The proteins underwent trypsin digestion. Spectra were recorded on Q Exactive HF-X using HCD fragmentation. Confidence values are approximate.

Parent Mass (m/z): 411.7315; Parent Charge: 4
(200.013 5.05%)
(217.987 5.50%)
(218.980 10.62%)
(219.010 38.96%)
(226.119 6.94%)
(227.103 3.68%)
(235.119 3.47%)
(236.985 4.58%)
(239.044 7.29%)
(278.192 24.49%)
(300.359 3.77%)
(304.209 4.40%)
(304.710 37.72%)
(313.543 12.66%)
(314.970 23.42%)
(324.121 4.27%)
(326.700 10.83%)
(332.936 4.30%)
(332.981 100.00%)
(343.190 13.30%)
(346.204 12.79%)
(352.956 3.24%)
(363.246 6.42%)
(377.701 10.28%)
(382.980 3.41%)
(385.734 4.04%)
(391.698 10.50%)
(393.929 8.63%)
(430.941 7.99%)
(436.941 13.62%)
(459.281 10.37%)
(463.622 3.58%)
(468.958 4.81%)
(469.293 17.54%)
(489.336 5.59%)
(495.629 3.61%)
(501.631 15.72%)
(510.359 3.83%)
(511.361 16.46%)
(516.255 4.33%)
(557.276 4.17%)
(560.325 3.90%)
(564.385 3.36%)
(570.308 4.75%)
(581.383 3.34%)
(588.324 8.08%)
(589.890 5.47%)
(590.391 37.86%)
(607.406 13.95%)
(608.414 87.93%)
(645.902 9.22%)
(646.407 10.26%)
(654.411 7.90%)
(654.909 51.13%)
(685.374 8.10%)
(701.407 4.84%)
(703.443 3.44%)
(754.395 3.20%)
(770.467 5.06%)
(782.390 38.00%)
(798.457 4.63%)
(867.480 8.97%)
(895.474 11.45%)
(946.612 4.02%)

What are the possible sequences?
#1 AS(ph)PEAR(+6)PQIPTK(+4)PR(+6), probability 0.99

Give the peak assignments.
608.414	y_5
654.909	y_11²⁺
590.391	y_10²⁺
304.710	y_5²⁺
278.192	y_2
469.293	y_12³⁺
511.361	y_4
436.941	y_11³⁺
459.281	internal-AR(+6)PQ
646.407	y_11-H2O²⁺ isotope
645.902	y_11-H2O²⁺
393.929	y_10³⁺
685.374	internal-PEAR(+6)PQ
239.044	b_2
946.612	y_8
703.443	y_12²⁺
581.383	y_10-H2O²⁺

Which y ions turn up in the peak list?
y2, y4, y5, y8, y10, y11 and y12.

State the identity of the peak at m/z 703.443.
m/z 703.443 represents y_12²⁺, namely the last 12 residues (PEARPQIPTKPR), charge 2+.

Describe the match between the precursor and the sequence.
Theory gives m/z 411.7297; the error is then +4.4 ppm.

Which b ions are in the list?
b2.